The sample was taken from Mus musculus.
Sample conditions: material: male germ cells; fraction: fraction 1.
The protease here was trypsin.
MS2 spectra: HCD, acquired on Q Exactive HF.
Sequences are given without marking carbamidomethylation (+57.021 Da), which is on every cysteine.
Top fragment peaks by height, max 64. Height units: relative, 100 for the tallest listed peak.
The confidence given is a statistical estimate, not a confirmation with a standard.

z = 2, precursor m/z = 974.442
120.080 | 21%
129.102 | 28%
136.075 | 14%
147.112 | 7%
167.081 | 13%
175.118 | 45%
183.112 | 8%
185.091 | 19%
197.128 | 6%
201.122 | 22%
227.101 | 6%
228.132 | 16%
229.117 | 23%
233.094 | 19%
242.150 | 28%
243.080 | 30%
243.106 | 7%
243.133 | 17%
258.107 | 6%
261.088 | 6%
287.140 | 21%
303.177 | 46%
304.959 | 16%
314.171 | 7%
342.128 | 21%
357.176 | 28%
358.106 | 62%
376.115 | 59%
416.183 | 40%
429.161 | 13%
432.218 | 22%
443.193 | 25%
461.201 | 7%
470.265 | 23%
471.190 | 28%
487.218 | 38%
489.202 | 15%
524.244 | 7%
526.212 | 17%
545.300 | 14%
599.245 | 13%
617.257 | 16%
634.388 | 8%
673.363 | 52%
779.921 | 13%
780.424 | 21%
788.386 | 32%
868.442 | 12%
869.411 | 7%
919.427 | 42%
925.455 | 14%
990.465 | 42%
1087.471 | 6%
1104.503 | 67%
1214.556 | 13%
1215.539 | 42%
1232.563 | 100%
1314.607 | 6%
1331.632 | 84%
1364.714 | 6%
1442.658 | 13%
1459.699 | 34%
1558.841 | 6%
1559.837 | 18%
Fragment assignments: y1 (175.12) | DL-CO internal (201.12) | QV internal (228.13) | DL internal (229.12) | a2 (233.09) | LQ internal (242.15) | b2-H2O (243.08) | QN internal (243.11) | LE internal (243.13) | EQ internal (258.11) | b2 (261.09) | y2 (303.18) | DLQ internal (357.18) | b3-H2O (358.11) | b3 (376.12) | y3 (432.22) | b4-H2O (471.19) | y8-NH3++ (487.22) | b4 (489.20) | y4 (545.30) | b5-H2O (599.25) | b5 (617.26) | y5 (673.36) | y6 (788.39) | y7 (919.43) | y8 (990.47) | y9-NH3 (1087.47) | y9 (1104.50) | y10-H2O (1214.56) | y10-NH3 (1215.54) | y10 (1232.56) | y11-NH3 (1314.61) | y11 (1331.63) | y12-NH3 (1442.66) | y12 (1459.70)
Sequences that fit:
1) EMDLQVQNAMDQLEQR: very high
Molecular formula: C78H130N24O30S2; Matched intensity: 72%; Cleavages seen: 14 of 15; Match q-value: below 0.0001; From protein: Inhibitor of growth protein 3 (Ing3, Q8VEK6); Residues: 27-42; Stretches of unproven order: E1-M2